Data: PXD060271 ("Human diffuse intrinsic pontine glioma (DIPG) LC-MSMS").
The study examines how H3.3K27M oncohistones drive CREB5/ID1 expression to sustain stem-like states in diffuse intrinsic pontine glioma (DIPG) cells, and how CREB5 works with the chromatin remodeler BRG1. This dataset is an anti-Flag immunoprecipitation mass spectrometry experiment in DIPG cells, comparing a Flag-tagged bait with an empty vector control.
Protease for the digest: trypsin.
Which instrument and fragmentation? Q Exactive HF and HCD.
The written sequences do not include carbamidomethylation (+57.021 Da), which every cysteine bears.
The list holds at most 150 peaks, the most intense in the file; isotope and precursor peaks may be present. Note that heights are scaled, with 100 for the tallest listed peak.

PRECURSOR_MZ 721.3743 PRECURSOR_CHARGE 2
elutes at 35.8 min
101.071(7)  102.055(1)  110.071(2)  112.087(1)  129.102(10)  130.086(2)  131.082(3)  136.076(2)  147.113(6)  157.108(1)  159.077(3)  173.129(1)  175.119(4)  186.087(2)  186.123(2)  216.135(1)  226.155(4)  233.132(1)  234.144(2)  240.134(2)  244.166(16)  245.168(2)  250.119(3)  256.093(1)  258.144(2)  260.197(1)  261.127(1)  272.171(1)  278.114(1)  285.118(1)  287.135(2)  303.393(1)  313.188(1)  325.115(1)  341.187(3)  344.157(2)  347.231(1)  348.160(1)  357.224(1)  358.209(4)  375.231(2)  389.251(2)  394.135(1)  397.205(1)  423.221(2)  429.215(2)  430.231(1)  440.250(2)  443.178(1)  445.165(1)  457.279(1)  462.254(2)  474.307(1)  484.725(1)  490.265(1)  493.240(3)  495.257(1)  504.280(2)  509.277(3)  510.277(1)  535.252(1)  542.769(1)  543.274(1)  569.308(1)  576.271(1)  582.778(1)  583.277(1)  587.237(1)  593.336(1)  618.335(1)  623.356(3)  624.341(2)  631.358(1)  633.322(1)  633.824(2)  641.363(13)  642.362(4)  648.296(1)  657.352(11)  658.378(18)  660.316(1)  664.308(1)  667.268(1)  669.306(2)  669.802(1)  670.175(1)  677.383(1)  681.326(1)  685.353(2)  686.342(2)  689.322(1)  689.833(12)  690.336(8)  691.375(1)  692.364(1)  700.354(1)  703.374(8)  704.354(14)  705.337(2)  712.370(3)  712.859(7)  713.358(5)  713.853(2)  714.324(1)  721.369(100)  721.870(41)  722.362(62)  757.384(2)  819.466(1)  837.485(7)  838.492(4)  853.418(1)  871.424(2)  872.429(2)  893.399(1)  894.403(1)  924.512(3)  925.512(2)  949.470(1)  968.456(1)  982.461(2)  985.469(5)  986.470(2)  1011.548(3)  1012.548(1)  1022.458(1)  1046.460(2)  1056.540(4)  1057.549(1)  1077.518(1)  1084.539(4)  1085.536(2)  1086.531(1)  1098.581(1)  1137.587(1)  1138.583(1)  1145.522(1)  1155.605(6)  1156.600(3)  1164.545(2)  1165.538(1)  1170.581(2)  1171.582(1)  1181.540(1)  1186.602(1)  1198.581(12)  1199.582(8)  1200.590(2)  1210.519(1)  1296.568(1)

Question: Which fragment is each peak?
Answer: 102.055 -> imm. E | 112.087 -> imm. R-NH3 | 129.102 -> y1-H2O | 130.086 -> y1-NH3 | 147.113 -> y1 | 226.155 -> y2-H2O | 244.166 -> y2 | 245.168 -> y2 13C | 358.209 -> y3 | 440.250 -> y4-NH3 | 457.279 -> y4 | 484.725 -> b9-NH3²⁺ | 493.240 -> b9²⁺ | 542.769 -> b10²⁺ | 543.274 -> b10²⁺ 13C | 712.370 -> parent-H2O²⁺ | 712.859 -> parent-NH3²⁺ | 713.358 -> parent-NH3²⁺ 13C | 721.369 -> parent²⁺ | 721.870 -> parent²⁺ 13C | 757.384 -> b7 | 853.418 -> b8-H2O | 871.424 -> b8 | 872.429 -> b8 13C | 985.469 -> b9 | 986.470 -> b9 13C | 1056.540 -> a10 | 1057.549 -> a10 13C | 1084.539 -> b10 | 1085.536 -> b10 13C | 1086.531 -> b10 13C2 | 1170.581 -> y11-H2O | 1171.582 -> y11-H2O 13C | 1198.581 -> b11 | 1199.582 -> b11 13C | 1200.590 -> b11 13C2

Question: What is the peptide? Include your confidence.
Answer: RPSTSEVNNVNPK
Match probability: 99%

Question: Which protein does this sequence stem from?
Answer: Zinc finger protein 280D (ZNF280D, Q6N043), residues 177 to 189.